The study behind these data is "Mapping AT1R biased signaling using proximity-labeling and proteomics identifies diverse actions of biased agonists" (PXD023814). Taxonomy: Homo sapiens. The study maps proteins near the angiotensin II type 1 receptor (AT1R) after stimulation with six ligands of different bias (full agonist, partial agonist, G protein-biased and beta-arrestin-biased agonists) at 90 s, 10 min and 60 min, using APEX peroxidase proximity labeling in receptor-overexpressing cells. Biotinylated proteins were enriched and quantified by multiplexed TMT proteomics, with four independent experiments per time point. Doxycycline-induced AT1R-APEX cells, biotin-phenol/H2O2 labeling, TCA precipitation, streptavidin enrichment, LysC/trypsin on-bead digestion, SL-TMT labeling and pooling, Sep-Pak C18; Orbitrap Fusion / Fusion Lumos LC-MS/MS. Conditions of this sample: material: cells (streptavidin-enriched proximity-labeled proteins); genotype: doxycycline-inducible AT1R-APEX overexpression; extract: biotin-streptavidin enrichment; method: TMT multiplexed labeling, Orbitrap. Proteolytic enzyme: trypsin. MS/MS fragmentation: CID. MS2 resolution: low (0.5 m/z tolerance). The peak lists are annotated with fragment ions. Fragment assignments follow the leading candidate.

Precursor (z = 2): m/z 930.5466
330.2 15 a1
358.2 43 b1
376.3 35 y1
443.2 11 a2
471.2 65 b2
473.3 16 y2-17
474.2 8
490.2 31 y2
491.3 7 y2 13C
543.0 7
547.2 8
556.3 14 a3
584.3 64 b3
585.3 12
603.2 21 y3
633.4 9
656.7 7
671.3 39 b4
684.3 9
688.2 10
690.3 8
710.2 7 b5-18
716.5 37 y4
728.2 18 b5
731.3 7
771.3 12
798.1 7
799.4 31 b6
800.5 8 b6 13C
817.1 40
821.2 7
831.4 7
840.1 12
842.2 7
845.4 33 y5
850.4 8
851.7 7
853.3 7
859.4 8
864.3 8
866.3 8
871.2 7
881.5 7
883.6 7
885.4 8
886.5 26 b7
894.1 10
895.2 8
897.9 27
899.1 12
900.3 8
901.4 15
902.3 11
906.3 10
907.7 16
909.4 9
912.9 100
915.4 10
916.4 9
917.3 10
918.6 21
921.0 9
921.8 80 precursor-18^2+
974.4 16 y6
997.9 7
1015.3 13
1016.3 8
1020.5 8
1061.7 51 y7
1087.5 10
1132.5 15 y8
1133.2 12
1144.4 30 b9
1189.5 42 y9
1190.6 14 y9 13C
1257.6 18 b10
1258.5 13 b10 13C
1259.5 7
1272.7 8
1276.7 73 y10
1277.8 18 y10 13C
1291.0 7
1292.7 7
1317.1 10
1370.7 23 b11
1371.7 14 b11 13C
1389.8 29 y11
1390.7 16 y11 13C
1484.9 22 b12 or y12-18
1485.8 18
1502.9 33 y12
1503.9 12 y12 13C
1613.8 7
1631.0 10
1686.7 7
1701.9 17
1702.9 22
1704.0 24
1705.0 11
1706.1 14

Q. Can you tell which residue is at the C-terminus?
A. K (lysine).

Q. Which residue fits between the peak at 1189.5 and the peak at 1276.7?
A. The gap comes to 87.2. The residue that fits is serine (S), residue mass 87.0.

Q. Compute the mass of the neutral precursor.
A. Applying (m/z − 1.00728) × 2 yields 1859.079 Da.

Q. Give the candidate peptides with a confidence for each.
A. (+229.16)-QLLSGASEELLNK(+229.16)
Certainty: 99%

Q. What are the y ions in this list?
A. y1, y2, y3, y4, y5, y6, y7, y8, y9, y10, y11 and y12.

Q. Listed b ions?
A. b1, b2, b3, b4, b5, b6, b7, b9, b10 and b11.